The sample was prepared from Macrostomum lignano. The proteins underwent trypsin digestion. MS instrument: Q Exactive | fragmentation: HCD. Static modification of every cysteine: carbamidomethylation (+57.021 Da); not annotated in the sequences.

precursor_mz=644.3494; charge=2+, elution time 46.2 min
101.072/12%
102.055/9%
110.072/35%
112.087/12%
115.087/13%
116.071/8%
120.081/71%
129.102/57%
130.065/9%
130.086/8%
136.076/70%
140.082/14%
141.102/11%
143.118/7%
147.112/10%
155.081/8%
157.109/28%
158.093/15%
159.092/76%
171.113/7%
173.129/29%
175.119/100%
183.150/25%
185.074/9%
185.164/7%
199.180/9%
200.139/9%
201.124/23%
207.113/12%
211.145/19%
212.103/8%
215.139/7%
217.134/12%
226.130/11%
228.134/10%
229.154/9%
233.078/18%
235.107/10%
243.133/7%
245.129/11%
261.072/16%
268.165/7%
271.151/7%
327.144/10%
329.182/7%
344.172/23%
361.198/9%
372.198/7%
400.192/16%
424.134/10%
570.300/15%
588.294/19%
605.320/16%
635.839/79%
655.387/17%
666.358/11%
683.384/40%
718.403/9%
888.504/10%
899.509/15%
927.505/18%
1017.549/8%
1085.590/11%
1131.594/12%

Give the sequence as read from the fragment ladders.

Neutral precursor mass: 1286.684 Da, from m/z 644.3494 at charge 2+.

The y series goes from the C-terminus, and its starting value is water plus a proton (19.018):
y1 175.119: +156.101 = R
y2 361.198: +186.079 = W
y4 605.320: +244.122 = possibly F + P, or L/I + M
y5 718.403: +113.083 = L/I
y7 888.504: +170.101 = possibly A + V, or G + L/I
y8 1017.549: +129.045 = E
y9 1131.594: +114.045 = N
Taking the last y ion from MH+ leaves 156.10 = R

In the b series, reading runs from the N-terminus and begins at a proton (1.007):
b2 271.151: +270.144 = possibly N + R
b3 400.192: +129.041 = E
b5 570.300: +170.108 = possibly A + V, or G + L/I
b6 683.384: +113.084 = L/I
b8 927.505: +244.121 = possibly F + P, or L/I + M
Interval from the last b ion to the full peptide (MH+ less H2O): 342.18 = possibly R + W

From these steps alone: RNE<170.108>L<244.121>WR. Read L as L or I.

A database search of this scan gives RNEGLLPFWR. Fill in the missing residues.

170.108: GL, 170.106 by calculation
244.121: PF, 244.121 by calculation
Whole peptide: calculated 1286.688 Da, measured 1286.684.

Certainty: 99%
Matched peaks: immonium E (102.055), immonium R-NH3 (112.087), immonium F (120.081), internal GL-CO (143.118), y1-H2O+ (157.109), y1-NH3+ (158.093), immonium W (159.092), internal GL (171.113), y1+ (175.119), internal LP-CO (183.150), internal LP (211.145), internal PF-CO (217.134), internal PF (245.129), b2+ (271.151), y2-NH3+ (344.172), y2+ (361.198), a3+ (372.198), b3+ (400.192), b5+ (570.300), y4-NH3+ (588.294), y4+ (605.320), precursor-NH3++ (635.839), a6+ (655.387), b6-NH3+ (666.358), b6+ (683.384), y5+ (718.403), y7+ (888.504), a8+ (899.509), b8+ (927.505), y8+ (1017.549), y9+ (1131.594)